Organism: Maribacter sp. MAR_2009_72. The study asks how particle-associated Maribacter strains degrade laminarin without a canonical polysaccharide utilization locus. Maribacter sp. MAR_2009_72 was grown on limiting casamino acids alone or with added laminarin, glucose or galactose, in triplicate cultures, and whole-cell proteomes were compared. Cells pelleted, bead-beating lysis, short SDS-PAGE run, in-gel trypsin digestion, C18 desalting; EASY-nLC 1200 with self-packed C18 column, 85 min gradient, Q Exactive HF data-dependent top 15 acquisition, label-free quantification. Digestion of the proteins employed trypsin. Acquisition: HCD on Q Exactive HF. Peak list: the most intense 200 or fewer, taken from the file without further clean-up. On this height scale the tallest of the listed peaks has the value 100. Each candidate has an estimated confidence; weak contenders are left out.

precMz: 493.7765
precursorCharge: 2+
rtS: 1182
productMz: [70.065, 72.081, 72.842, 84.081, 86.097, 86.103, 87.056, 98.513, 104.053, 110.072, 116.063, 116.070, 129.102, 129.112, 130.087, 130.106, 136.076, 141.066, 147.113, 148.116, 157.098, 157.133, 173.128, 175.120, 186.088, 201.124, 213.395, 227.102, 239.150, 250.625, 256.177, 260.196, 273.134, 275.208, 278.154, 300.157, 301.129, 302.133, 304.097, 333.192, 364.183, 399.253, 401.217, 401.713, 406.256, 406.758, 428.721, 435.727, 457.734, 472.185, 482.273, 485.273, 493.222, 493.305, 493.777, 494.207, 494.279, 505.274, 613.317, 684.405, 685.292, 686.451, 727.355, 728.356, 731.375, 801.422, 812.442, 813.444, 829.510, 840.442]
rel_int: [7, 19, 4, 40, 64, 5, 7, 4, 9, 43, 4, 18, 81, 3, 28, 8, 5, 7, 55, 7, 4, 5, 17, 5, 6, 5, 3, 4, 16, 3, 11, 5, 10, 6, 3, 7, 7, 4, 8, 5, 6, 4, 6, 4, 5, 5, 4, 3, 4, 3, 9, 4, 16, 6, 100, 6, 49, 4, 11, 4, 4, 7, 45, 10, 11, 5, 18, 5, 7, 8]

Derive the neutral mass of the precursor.
Take the m/z, subtract 1.00728, multiply what remains by 2, and you get 985.538 Da.

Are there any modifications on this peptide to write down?
No, none to report.

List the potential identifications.
VRPEMNIK (confidence 99%)

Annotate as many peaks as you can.
70.065: imm P, 72.081: imm V, 84.081: imm K-NH3, 86.097: imm L/I, 87.056: imm N, 104.053: imm M, 129.102: y1-H2O, 129.112: imm R, 130.087: y1-NH3, 130.106: y1-H2O M+1, 147.113: y1, 148.116: y1 M+1, 227.102: internal-PE, 239.150: b2-NH3, 256.177: b2, 260.196: y2, 364.183: b6 2+, 435.727: y7-NH3 2+, 472.185: internal-PEMN, 482.273: b4, 493.777: p 2+, 494.279: p 2+ M+1, 505.274: y4, 613.317: b5, 727.355: b6, 728.356: b6 M+1, 731.375: y6, 812.442: a7, 813.444: a7 M+1, 840.442: b7

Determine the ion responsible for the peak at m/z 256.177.
m/z 256.177 is due to b2, that is, the first 2 residues (VR), charge 1+.

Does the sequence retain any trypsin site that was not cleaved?
None were missed.

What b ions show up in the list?
b2, b4, b5, b6 and b7.